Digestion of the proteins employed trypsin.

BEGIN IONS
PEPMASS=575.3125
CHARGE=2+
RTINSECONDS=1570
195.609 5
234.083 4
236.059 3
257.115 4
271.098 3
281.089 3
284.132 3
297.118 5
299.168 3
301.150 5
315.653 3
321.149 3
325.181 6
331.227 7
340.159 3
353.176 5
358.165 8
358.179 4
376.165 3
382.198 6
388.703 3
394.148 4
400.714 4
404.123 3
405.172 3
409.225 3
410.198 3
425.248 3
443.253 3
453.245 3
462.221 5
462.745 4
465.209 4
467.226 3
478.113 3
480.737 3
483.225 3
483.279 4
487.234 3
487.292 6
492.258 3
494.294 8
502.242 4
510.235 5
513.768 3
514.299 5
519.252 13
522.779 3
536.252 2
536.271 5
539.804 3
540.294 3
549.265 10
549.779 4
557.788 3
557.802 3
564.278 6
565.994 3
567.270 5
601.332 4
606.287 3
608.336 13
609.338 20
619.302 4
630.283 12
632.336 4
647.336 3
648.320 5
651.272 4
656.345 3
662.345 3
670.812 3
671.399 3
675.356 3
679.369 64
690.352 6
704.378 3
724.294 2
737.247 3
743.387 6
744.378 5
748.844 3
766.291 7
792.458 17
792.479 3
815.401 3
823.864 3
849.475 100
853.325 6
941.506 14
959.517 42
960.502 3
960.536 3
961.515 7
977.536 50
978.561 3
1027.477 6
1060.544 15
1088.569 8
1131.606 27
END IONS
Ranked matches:
- ATQGLANYIAK (99%)
Modified residues: none
Elemental formula: C51H84N14O16
Error: -7.4 ppm
Share of listed intensity explained: 39%
Cleavages seen: 7 of 10
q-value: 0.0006
Measured neutral mass: 1148.610 Da
Stretches of unproven order: Y8-K11
Fragment assignments: {"849.475": "y8+", "679.369": "y6+", "977.536": "y9+", "792.458": "y7+", "608.336": "y5+", "494.294": "y4+", "301.150": "b3+", "358.179": "b4+", "960.502": "y9-NH3+", "453.245": "b5-H2O+", "340.159": "b4-H2O+", "656.345": "b7+", "425.248": "y8++", "539.804": "y10++", "299.168": "internal-QGL", "662.345": "y6-NH3+"}